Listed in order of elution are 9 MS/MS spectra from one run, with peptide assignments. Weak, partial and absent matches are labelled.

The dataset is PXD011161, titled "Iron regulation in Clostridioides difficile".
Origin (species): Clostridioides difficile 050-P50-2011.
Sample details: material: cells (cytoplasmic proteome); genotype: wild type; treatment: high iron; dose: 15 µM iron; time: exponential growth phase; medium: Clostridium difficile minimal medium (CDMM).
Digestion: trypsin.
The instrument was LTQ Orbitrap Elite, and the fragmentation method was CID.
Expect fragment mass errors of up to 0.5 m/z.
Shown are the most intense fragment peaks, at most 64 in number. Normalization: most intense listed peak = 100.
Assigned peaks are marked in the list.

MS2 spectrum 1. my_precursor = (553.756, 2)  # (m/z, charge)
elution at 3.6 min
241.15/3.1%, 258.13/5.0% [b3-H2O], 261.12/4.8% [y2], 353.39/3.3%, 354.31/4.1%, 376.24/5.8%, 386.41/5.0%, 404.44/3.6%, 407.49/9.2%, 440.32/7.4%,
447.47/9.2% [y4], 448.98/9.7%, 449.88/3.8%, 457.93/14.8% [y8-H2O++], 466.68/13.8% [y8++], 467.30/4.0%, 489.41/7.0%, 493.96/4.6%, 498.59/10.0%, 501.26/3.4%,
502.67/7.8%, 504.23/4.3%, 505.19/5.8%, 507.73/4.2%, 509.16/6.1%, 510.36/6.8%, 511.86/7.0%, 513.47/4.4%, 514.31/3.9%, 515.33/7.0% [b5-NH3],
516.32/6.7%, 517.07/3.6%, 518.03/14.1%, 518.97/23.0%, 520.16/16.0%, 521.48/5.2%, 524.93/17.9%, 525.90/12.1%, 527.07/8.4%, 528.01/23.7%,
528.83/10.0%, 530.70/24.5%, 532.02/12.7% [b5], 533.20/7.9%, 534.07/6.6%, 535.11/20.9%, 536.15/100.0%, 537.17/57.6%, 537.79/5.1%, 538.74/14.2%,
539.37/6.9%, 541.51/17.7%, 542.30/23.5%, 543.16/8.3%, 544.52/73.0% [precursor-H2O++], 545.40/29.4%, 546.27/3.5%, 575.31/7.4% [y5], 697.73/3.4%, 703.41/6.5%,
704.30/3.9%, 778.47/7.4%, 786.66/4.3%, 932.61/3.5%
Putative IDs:
#1 SSTQQQAN[Deamidated]NK, 0.75
#2 SSTQQQANN[Deamidated]K, 0.20
The fragments leave the site open.

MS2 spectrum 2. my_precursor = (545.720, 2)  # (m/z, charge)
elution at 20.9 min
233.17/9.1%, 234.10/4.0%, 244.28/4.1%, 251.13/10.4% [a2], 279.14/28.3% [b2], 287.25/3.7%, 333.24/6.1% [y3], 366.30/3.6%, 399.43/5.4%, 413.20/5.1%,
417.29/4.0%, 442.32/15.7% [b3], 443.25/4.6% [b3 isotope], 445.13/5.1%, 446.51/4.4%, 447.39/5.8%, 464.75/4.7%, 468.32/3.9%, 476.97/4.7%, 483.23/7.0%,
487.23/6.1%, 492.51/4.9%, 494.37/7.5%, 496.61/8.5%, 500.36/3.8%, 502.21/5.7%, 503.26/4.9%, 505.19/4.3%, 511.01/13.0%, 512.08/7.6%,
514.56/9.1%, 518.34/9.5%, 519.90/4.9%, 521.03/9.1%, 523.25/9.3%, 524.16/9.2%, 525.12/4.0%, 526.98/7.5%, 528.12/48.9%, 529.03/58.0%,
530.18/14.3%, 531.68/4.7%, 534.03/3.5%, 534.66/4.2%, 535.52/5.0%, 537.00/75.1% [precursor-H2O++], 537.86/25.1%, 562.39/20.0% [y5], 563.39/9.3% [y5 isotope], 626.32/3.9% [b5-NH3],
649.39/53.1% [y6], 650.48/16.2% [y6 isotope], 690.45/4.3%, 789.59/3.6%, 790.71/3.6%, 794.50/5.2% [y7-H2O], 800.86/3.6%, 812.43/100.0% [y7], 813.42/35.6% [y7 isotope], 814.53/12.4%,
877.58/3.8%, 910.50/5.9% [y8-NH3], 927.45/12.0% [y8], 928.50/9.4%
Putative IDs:
#1 YDYSNN[Deamidated]GEK, 0.50
#2 YDYSN[Deamidated]NGEK, 0.50
The fragments leave the site open.

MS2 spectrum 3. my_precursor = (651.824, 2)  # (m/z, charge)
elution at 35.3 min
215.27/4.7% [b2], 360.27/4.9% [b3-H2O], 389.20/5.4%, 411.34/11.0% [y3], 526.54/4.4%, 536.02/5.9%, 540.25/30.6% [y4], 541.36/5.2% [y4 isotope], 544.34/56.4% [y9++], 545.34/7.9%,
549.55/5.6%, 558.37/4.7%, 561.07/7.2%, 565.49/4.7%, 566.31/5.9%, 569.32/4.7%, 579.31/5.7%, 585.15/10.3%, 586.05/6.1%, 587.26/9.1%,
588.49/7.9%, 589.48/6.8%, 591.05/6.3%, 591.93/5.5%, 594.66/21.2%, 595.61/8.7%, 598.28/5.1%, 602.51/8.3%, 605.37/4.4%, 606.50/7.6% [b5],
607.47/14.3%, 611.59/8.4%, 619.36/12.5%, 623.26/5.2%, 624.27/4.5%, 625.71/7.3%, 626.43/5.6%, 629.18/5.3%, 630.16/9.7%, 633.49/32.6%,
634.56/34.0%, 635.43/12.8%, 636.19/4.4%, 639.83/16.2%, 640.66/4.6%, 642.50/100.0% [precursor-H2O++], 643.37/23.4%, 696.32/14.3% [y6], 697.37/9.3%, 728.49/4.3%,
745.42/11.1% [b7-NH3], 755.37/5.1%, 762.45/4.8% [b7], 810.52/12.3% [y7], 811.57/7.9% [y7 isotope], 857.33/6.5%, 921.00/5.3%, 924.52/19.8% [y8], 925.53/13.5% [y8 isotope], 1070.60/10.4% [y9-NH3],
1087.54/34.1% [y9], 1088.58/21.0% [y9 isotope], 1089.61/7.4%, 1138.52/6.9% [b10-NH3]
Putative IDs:
#1 LTYNNGVEYTK at M+1, 0.99
PTMs: none | Calculated mass: 1300.6299 Da | Order not shown by the fragments: L1-T2, G6-V7, Y9-K11

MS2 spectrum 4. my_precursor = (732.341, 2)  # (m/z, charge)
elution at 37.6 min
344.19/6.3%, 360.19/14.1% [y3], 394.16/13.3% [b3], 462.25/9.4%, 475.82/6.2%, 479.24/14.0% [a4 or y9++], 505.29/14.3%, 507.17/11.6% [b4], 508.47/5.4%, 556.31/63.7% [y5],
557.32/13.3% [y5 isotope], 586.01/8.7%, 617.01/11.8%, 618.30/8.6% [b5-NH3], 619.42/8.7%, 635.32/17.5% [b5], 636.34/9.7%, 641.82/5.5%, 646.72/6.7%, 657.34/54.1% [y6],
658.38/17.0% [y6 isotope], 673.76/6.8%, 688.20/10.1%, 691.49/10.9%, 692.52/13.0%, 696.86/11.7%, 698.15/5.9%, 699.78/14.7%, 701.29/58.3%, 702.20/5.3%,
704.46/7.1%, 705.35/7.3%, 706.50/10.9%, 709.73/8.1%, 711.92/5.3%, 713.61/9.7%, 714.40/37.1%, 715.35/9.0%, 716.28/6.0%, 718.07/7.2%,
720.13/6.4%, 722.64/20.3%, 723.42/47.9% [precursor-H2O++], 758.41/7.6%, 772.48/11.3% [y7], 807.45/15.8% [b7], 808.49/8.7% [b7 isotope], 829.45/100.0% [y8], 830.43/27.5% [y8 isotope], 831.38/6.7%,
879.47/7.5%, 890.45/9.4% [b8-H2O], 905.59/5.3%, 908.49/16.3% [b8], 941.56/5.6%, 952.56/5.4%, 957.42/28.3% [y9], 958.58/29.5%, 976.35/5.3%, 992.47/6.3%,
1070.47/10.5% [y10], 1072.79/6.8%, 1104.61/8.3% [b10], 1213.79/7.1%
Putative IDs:
#1 YN[Deamidated]DLQGDTPVGQR, 0.95
PTMs: deamidation on N2 | Calculated mass: 1462.6688 Da | Order not shown by the fragments: Y1-D3, P9-V10, G11-R13

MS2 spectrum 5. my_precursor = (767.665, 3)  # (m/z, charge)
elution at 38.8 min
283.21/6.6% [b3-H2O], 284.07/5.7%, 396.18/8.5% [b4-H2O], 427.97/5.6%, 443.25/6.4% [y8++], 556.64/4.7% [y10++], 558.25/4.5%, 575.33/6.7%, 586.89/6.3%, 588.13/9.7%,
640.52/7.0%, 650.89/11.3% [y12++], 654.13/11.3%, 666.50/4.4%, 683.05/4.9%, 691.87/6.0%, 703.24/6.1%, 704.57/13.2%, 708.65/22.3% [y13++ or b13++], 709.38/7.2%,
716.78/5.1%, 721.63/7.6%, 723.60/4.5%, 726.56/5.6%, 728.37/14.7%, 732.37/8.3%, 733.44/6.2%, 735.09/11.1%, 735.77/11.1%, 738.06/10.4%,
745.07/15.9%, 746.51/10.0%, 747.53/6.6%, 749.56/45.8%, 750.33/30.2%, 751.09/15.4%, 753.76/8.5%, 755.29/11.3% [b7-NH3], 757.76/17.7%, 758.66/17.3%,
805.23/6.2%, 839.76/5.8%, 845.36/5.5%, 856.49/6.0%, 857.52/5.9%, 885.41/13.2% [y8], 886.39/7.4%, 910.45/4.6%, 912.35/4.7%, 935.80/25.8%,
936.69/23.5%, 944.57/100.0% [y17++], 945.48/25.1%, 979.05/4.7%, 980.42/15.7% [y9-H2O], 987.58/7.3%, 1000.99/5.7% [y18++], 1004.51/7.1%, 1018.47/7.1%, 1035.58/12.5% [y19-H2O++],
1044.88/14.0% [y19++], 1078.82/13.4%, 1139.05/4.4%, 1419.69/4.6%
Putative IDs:
#1 NVSIPNM[Oxidation]NDTSNINMDM[Dioxidation]TGGK, 0.20
#2 NVSIPNM[Oxidation]NDTSNINM[Dioxidation]DMTGGK, 0.15
The fragments leave the site open.

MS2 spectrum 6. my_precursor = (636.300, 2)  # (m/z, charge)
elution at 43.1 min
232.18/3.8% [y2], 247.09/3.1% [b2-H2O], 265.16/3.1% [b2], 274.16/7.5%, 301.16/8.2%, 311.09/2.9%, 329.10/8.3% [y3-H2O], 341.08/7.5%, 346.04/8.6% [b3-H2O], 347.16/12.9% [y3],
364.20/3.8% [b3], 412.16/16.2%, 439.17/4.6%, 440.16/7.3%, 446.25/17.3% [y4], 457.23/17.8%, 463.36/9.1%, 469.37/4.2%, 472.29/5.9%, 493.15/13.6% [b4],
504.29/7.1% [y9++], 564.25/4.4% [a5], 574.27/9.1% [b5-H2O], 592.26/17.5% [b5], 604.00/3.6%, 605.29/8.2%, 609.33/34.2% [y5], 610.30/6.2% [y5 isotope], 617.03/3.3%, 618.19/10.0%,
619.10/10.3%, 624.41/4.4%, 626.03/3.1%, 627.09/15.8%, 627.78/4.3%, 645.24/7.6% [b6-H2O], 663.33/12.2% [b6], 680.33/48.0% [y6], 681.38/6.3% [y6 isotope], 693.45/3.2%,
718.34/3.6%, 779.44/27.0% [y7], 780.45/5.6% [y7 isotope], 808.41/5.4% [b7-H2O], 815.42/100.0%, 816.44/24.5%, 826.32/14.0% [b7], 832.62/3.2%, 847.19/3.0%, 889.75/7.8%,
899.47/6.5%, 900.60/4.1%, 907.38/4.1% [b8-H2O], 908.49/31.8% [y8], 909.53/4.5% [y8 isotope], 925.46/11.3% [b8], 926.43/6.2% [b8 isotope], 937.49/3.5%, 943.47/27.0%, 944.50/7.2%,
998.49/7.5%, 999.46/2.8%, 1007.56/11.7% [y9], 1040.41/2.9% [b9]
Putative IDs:
#1 M[Dioxidation]TVEVAYVDGR, 0.90
PTMs: dioxidation on M1 | Calculated mass: 1270.5864 Da | Order not shown by the fragments: M1-T2, G10-R11

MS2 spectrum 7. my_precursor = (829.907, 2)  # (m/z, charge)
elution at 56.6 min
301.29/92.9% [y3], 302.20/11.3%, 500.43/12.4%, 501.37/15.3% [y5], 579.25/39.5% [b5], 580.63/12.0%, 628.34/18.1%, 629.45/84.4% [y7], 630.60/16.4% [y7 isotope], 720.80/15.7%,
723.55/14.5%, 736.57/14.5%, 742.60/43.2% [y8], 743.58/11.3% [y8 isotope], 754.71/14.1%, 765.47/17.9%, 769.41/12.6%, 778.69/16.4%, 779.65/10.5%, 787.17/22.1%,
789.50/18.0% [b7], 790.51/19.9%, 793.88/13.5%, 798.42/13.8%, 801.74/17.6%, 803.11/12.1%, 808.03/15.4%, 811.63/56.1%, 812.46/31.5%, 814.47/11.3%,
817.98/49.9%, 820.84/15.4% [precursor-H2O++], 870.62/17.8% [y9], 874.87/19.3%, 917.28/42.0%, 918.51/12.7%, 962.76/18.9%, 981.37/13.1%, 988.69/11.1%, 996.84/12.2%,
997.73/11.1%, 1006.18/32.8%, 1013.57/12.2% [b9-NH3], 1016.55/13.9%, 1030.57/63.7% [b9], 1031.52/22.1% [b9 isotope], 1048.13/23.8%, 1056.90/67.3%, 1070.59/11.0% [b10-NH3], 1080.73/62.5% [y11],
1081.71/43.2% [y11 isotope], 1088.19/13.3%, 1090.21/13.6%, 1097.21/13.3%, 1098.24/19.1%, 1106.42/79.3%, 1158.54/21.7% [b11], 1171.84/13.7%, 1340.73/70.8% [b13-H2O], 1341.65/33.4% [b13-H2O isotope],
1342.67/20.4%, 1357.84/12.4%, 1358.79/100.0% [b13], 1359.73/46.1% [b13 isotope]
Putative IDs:
#1 ADM[Dioxidation]NDPLQIGASIPGK, 0.35

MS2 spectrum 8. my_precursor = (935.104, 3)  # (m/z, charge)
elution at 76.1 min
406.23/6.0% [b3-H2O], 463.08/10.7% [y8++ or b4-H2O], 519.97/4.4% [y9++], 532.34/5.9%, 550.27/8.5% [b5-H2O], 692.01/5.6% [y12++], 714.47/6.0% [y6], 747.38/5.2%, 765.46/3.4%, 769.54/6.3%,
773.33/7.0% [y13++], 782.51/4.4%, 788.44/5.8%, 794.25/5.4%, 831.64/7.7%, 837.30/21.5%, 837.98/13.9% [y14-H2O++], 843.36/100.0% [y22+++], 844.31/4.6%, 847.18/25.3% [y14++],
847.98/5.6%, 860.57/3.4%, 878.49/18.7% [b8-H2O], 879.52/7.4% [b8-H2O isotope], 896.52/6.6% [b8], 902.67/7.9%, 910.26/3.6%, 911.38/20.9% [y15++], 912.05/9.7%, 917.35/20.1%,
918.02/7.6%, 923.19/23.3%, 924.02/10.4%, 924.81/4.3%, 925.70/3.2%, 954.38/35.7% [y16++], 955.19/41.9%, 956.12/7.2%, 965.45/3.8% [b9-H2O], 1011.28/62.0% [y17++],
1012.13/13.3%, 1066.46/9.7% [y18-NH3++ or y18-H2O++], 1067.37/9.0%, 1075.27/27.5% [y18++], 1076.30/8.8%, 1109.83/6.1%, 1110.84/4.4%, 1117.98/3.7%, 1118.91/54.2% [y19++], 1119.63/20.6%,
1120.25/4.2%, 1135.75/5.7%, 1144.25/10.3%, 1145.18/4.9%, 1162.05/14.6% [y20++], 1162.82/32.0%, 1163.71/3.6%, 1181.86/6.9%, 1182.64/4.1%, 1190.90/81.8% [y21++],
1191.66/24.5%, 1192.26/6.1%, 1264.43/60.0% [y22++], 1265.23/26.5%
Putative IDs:
#1 EFFGSSQLSQFM[Dioxidation]DQTNPLSELTHK, 0.90
PTMs: dioxidation on M12 | Calculated mass: 2802.2807 Da | Source protein: DNA-directed RNA polymerase subunit beta (rpoB, Q18CF1) | Organism: Clostridioides difficile | Order not shown by the fragments: E1-F2, D13-T15, N16-L18, S19-K24

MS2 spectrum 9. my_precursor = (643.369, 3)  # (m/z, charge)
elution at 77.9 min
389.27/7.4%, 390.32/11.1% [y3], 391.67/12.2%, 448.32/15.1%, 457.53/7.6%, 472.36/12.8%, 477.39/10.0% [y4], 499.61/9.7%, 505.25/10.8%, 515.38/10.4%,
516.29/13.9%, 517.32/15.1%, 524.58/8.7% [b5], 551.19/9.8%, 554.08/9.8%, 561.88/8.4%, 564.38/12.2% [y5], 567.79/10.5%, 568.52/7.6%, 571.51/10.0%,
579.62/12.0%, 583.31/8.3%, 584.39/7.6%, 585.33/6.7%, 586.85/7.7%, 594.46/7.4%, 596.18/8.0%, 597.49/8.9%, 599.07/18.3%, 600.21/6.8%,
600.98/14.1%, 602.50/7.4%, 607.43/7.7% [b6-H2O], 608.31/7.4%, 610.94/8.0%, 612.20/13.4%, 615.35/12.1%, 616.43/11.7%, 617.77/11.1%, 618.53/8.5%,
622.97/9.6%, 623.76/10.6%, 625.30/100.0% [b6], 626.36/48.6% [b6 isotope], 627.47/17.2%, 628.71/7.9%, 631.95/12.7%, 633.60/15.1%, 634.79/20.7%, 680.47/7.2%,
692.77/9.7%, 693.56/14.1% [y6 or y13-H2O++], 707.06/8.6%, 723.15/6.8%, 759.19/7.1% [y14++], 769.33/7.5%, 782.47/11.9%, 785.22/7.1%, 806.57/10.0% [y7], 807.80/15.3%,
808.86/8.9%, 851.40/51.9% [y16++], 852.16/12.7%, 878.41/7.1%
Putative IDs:
#1 ILPSITIAQAIIESSWGK at M+1, 0.98
PTMs: none | Calculated mass: 1926.0826 Da | Order not shown by the fragments: P3-S4, I7-I11, I12-E13, W16-K18